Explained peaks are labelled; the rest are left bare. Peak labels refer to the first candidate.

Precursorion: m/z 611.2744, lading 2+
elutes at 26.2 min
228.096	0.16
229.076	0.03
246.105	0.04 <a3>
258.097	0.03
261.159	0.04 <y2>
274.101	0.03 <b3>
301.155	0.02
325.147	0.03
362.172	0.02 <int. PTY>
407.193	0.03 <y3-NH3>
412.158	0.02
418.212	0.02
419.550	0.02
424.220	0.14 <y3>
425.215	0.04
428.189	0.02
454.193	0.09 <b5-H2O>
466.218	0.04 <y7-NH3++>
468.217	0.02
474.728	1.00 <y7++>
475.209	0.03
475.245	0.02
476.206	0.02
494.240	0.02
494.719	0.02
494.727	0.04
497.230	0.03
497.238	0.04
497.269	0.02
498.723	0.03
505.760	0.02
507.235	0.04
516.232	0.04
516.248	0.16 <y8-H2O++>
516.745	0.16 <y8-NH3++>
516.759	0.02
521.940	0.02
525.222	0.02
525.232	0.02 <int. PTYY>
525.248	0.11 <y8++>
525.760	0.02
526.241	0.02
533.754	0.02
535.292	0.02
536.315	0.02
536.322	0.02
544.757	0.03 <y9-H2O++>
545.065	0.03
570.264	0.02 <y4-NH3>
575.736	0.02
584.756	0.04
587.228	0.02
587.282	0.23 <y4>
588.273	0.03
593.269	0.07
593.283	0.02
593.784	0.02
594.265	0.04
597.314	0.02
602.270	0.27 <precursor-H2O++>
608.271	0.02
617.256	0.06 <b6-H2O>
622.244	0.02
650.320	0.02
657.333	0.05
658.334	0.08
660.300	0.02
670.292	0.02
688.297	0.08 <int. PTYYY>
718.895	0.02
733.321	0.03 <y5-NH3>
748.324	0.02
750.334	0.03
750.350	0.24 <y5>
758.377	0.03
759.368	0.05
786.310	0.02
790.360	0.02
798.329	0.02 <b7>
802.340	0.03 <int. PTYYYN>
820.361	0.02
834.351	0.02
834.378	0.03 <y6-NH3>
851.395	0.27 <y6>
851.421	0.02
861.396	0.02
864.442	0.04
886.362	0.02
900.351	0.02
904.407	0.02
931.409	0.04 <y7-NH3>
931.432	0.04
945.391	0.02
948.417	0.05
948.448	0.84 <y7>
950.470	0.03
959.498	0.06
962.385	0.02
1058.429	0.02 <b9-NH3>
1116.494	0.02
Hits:
1. DGTPTYYYNK - 0.99
Mods: none | Chemical formula: C56H76N12O19 | Calculated monoisotopic mass: 1220.5350 Da | Explained intensity: 67% | Protein: Thiamine pyrophosphate enzyme TPP-binding domain-containing protein (NEF87_002873, A0ABY6HSV5) | Location: 145-154 | Neutral mass: 1220.534 Da

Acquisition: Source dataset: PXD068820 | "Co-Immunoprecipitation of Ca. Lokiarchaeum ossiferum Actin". The material is from Candidatus Lokiarchaeum ossiferum. The sample: material: formaldehyde-crosslinked cell lysate; treatment: anti-Lokiactin antibody pull-down; extract: immunoprecipitation, on-bead digest. Protease used: trypsin. Recorded on timsTOF HT.